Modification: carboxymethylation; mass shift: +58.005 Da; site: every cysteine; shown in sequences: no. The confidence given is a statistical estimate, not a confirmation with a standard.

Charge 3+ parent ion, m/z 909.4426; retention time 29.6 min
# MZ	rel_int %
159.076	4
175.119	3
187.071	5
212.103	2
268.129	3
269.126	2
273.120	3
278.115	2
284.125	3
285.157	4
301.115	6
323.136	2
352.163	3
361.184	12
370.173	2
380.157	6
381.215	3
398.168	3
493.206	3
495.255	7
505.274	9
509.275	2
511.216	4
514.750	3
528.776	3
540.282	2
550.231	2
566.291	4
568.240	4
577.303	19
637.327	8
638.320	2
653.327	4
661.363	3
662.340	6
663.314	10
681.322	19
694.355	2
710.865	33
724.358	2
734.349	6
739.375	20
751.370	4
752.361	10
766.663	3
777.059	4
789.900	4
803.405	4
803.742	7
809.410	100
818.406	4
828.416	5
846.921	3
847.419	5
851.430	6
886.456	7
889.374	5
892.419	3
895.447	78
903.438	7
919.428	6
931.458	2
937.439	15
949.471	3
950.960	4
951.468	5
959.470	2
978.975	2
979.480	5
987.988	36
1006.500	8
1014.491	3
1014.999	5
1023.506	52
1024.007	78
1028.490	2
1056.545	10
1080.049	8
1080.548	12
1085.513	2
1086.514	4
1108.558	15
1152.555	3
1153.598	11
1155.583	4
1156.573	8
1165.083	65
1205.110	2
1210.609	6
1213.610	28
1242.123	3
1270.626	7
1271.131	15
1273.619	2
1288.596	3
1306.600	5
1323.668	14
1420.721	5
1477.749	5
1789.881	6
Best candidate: unidentified
Neutral mass: 2725.306 Da

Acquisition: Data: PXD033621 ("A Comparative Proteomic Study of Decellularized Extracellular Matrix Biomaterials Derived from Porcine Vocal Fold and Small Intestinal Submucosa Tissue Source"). The sample under study is from Sus scrofa. The sample: material: vocal fold; treatment: native (not decellularized). Proteolysis was carried out with trypsin. These spectra were measured on Orbitrap Fusion.